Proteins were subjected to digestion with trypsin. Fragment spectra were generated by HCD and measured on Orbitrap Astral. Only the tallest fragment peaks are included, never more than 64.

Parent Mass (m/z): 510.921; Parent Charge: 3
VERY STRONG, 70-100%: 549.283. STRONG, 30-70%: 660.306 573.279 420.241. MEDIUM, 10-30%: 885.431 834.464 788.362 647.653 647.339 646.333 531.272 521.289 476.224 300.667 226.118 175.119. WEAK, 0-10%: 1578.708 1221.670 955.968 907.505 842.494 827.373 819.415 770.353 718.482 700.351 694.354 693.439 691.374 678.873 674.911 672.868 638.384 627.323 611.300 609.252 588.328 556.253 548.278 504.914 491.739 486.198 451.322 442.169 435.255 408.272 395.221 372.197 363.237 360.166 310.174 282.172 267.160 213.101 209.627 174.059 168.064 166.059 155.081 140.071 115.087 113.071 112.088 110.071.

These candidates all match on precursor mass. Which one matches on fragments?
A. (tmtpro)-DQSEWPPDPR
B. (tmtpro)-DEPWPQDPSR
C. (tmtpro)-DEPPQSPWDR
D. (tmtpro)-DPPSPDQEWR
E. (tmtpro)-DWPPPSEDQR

(tmtpro)-DEPPQSPWDR, listed as C. Matched b and y ion counts: 3 for A, 7 for B, 11 for C, 3 for D and 3 for E.

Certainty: confident
Marked peaks: 549.283: b(2); 573.279: y(4); 420.241: b(1); 660.306: y(5); 646.333: b(3); 521.289: a(2); 175.119: y(1); 788.362: y(6); 476.224: y(3); 531.272: b(2)-H2O; 226.118: int PQ; 885.431: y(7); 112.088: R-NH3 immonium; 556.253: y(9)^2; 486.198: int SPWD; 504.914: p-H2O^3; 770.353: y(6)-H2O; 491.739: y(8)^2